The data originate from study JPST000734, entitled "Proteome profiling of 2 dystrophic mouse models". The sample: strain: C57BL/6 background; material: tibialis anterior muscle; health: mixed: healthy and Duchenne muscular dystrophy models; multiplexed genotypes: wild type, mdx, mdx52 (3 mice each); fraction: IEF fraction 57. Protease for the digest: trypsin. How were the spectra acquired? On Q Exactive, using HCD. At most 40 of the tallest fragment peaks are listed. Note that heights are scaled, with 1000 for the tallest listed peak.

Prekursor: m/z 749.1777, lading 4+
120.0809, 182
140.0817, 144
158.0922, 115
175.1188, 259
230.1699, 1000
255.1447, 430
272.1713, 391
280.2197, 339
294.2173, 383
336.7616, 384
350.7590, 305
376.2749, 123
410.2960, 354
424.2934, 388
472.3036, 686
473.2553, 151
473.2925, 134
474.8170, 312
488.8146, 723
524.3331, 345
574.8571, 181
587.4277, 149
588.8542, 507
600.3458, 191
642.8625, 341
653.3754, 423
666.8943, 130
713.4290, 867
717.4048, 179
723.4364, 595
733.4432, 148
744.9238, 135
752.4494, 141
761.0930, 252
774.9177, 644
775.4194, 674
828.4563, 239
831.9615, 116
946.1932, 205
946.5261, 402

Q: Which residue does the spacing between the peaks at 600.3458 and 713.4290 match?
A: Delta = 113.0832; match: leucine or isoleucine (L/I) (residue mass 113.0841).

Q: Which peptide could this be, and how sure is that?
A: [TMT6plex]-K[TMT6plex]LFEAEEQDLFK[TMT6plex]DIQSLPR [0.99]

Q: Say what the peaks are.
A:
m/z 175.12: y1
m/z 272.17: y2
m/z 600.35: y5
m/z 713.43: y6
m/z 828.46: y7
m/z 666.89: y9^2
m/z 723.44: y10^2
m/z 587.43: b1
m/z 294.22: b1^2
m/z 350.76: b2^2
m/z 424.29: b3^2
m/z 488.81: b4^2
m/z 524.33: b5^2
m/z 588.85: b6^2
m/z 653.38: b7^2
m/z 717.40: b8^2
m/z 774.92: b9^2
m/z 761.09: b13^3
m/z 158.09: y1-NH3
m/z 255.14: y2-NH3
m/z 744.92: parent-NH3^4
m/z 473.29: internal-K[TMT6plex]D
m/z 733.44: internal-DLFK[TMT6plex]
m/z 120.08: imm. F
m/z 230.17: intact tag
m/z 775.42: b9^2 iso1

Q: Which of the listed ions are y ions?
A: y1, y2, y5, y6, y7, y9 and y10.

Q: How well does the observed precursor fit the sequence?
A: Theoretical m/z = 749.1783, thus error = -0.8 ppm.

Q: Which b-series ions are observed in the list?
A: b1, b2, b3, b4, b5, b6, b7, b8, b9 and b13.

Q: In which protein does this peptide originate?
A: EH domain-containing protein 1 (Ehd1, Q9WVK4), residues 269 to 287.